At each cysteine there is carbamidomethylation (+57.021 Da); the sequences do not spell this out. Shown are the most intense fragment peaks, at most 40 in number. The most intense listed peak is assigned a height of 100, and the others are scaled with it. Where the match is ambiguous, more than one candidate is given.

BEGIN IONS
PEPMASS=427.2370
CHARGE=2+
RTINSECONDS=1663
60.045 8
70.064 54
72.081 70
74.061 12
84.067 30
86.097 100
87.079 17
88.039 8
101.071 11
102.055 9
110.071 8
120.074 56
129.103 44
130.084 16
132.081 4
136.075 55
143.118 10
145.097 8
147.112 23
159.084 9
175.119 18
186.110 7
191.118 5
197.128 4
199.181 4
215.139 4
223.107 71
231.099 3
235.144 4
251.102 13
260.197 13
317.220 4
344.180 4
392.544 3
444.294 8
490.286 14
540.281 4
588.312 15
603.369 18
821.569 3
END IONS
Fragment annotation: 86.10: imm(L/I), 223.11: a2, 136.08: imm(Y), 129.10: y1-H2O, 147.11: y1, 603.37: y5, 130.08: y1-NH3, 490.29: y4, 260.20: y2, 251.10: b2, 74.06: imm(T), 102.06: imm(E), 60.05: a1, 215.14: internal-IT, 344.18: internal-ITE, 197.13: internal-IT-H2O, 231.10: internal-TE
Peptide: SYITELK (0.95)
Theoretical neutral mass: 852.4593 Da | Explained intensity: 53% | Backbone bonds with an ion: 4 of 6 | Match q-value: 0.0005 | Precursor neutral mass: 852.459 Da

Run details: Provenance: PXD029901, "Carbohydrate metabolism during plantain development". The biological source of the sample is Musa AAB Group. Fruit pulp proteomes of two plantain banana cultivars were followed from bunch emergence to maturity to study starch and sugar synthesis and breakdown. Five plants per cultivar were sampled repeatedly, one fruit per plant, at successive weeks after bunch emergence (6 to 12 weeks analysed by proteomics), combined with metabolite quantification and flux modelling. Conditions of this sample: material: fruit pulp; extract: phenol extraction, ammonium acetate precipitation, tryptic digest. The sample was digested using trypsin. Instrument for these spectra: Q Exactive.